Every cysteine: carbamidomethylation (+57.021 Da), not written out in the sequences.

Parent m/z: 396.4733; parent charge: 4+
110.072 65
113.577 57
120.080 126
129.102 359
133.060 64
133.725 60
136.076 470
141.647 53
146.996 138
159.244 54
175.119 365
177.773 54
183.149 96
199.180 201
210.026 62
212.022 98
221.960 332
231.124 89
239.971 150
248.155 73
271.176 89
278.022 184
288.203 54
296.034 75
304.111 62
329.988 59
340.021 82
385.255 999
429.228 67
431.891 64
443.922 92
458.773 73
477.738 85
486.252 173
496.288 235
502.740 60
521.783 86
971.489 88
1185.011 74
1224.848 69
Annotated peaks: 110.07 (imm(H)) | 136.08 (imm(Y)) | 175.12 (y(1)) | 199.18 (a(2)) | 271.18 (y(2)-17) | 288.20 (y(2)) | 385.26 (y(3)) | 429.23 (b(7)^2) | 477.74 (b(8)-17^2) | 486.25 (b(8)^2) | 496.29 (y(4)-17) | 971.49 (b(8))
Candidates:
#1 ILKHYSDNVQPLR (90%)
PTMs: none
Calculated monoisotopic mass: 1581.8627 Da
Error: +0.9 ppm
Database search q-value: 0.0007
Residues whose order the peaks leave open: I1-D7, V9-Q10

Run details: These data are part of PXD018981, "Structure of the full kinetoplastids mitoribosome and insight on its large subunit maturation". The study covers Leishmania tarentolae and Trypanosoma cruzi cruzi. Proteolysis was carried out with trypsin. The mass spectrometer used for acquisition was Q Exactive.